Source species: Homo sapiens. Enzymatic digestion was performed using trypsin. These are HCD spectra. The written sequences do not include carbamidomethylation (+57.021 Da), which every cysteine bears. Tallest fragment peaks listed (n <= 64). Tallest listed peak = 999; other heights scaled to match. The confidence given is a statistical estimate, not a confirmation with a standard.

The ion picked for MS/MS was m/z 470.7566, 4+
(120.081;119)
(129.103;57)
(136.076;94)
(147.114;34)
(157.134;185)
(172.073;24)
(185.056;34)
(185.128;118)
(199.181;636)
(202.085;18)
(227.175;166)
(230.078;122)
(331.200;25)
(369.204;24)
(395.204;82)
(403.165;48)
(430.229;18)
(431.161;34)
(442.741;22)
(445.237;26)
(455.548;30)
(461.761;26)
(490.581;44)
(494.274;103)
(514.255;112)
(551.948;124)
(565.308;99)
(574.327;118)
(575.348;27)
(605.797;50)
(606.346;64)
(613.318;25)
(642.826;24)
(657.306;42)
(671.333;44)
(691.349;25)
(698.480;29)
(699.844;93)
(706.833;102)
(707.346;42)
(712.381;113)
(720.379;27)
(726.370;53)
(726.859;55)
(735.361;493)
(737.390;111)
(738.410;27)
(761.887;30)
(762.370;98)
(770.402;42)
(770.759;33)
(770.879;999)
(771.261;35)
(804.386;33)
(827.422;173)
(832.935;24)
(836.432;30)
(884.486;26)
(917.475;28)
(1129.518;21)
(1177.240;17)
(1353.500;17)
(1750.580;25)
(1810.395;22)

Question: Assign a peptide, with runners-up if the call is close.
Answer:
1. LILAANRDEFYSRPSK [99%]

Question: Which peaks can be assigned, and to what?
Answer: {"y13++": 770.879, "a2": 199.181, "y12++": 735.361, "LA-CO internal": 157.134, "y14++": 827.422, "b2": 227.175, "y14+++": 551.948, "imm(F)": 120.081, "LA internal": 185.128, "y5": 574.327, "y13+++": 514.255, "y6": 737.390, "y13-NH3++": 762.370, "imm(Y)": 136.076, "y11++": 699.844, "y1-H2O": 129.103, "y12-NH3++": 726.859, "y12+++": 490.581, "y1": 147.114, "y13-H2O++": 761.887, "y6-NH3": 720.379, "y3": 331.200, "y6++": 369.204, "y10++": 642.826, "y7++": 442.741}

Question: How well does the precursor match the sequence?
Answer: Theoretical m/z 470.7561; mass error +1.1 ppm.

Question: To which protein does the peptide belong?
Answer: Transport and Golgi organization protein 2 homolog (TANGO2, Q6ICL3), residues 20 to 35.